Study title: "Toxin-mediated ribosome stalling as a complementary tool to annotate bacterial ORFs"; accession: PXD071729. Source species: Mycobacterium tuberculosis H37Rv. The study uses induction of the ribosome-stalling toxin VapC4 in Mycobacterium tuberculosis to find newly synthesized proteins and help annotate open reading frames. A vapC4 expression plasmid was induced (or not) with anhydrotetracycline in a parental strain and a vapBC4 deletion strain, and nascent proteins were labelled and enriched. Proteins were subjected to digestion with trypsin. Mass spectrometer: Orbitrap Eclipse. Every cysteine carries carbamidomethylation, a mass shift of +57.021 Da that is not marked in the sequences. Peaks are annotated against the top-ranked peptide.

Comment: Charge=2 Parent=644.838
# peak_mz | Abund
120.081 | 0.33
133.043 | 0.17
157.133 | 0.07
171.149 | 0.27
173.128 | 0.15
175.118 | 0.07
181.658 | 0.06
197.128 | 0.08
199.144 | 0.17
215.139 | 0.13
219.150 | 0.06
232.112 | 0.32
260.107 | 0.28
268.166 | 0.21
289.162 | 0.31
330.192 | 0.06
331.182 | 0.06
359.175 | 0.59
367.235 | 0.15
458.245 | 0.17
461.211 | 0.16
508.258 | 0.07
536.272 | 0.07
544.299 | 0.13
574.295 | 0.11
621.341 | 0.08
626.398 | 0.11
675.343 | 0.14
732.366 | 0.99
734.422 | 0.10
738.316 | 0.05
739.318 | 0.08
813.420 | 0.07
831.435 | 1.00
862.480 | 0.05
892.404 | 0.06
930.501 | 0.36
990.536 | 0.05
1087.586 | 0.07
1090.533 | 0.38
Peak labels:
ion	m/z
imm(C(cam))	133.043
a2	171.149
y1	175.118
internal-TI-H2O	197.128
b2	199.144
internal-TI	215.139
internal-VC-CO	232.112
internal-VC	260.107
y3	289.162
a3	331.182
b3	359.175
b4	458.245
y5	461.211
y6	574.295
y7	675.343
y8	732.366
y9-H2O	813.420
y9	831.435
y10	930.501
y11	1090.533
Putative peptide: VVCVVGTIGDGGR (confidence 0.99)
PTMs: only the fixed ones; Calculated mass: 1287.6605 Da; Bonds covered: 9 of 12; Protein's organism: Mycobacterium tuberculosis; Residues the ladder does not order: G9-D10